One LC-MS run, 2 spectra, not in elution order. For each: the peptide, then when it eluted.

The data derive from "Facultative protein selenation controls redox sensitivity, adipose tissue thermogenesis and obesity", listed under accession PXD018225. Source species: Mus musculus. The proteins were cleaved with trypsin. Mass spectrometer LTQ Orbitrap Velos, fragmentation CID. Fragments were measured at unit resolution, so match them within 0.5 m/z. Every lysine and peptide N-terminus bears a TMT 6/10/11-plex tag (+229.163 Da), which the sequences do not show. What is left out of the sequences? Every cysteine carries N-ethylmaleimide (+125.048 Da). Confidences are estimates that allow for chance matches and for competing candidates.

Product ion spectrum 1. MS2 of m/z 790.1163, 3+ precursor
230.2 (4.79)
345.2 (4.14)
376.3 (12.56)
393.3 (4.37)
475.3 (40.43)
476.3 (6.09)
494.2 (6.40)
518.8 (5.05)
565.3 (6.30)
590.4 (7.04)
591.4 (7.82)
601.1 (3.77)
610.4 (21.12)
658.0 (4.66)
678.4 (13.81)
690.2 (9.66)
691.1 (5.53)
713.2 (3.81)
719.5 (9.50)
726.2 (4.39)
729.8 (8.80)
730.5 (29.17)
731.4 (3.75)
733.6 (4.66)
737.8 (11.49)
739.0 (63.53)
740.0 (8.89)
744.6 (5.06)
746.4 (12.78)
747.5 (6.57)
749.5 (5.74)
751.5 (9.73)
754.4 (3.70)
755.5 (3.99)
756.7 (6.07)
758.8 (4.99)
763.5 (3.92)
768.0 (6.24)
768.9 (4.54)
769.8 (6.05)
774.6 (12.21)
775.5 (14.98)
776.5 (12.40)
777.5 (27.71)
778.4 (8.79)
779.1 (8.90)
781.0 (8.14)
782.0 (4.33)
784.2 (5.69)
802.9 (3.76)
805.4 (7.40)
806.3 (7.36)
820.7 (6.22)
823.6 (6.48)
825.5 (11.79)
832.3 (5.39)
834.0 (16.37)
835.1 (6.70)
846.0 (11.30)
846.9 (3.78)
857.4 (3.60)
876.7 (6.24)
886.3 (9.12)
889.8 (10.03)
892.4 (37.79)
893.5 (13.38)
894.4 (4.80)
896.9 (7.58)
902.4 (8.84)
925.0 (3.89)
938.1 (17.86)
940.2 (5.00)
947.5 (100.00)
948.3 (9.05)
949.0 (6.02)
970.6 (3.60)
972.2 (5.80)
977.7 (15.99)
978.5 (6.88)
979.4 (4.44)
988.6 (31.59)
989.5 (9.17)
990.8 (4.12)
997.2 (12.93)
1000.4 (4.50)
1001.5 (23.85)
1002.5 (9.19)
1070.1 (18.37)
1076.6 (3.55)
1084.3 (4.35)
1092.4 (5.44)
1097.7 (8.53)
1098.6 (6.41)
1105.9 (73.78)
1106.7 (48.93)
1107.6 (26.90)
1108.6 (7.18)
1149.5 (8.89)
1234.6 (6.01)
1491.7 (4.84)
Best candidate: YTALVDQEE(me)KEDVK
Conf.: 0.85
Alternative assignments: none of these, 0.15
What each peak is:
y1: 376.3
y2: 475.3
y3: 590.4
y4: 719.5
y5: 1076.6
y6^2: 610.4
y8^2: 739.0
y10^2: 846.0
y11^2: 902.4
y12^2: 938.1
y13^2: 988.6
b1: 393.3
b2: 494.2
b3: 565.3
b4: 678.4
b5: 777.5
b6: 892.4
b8: 1149.5
b10^2: 825.5
b11^2: 889.8
b12^2: 947.5
b13^2: 997.2
a5: 749.5
b5+i: 778.4
b6+i: 893.5
RT: 41.9 min

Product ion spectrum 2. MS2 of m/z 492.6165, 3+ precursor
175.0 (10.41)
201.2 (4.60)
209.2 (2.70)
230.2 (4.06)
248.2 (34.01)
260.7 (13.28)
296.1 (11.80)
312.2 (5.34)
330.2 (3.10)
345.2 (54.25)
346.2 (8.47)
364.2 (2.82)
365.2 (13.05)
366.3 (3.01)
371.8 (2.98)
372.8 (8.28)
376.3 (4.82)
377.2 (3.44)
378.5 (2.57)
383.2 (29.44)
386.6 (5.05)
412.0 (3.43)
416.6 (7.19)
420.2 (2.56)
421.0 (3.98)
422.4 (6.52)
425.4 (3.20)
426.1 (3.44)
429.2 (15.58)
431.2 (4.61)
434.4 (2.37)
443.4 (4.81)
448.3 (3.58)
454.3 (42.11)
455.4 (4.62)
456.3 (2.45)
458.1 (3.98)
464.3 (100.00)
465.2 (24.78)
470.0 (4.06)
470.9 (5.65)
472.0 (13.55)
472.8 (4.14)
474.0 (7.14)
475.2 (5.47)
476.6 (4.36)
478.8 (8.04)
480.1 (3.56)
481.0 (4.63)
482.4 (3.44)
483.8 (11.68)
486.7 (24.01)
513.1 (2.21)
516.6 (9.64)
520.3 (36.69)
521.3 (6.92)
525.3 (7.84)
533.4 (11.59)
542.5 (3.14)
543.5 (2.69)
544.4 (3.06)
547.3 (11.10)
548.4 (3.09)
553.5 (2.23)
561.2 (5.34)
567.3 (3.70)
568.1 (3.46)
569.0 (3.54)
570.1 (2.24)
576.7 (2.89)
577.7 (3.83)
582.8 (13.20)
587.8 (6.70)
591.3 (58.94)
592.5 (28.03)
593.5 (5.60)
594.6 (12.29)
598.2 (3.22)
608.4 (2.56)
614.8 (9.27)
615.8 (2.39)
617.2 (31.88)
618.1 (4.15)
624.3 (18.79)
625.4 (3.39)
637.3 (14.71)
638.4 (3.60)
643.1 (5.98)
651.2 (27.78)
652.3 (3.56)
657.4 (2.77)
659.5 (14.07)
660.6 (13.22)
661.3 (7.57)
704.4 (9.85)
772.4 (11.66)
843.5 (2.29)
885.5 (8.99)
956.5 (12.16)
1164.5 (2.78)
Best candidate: DLNSLIAHAHR
Conf.: 0.99
What each peak is:
y1: 175.0
y2: 312.2
y3: 383.2
y4: 520.3
y4^2: 260.7
y5: 591.3
y5^2: 296.1
y6: 704.4
b1: 345.2
b4: 659.5
b5: 772.4
b6: 885.5
b7: 956.5
b7^2: 478.8
b8^2: 547.3
b9^2: 582.8
b10^2: 651.2
y3-H2O: 365.2
a3: 544.4
p-H2O^3: 486.7
y3-H2O+i: 366.3
y4+i: 521.3
y5+i: 592.5
RT: 36.7 min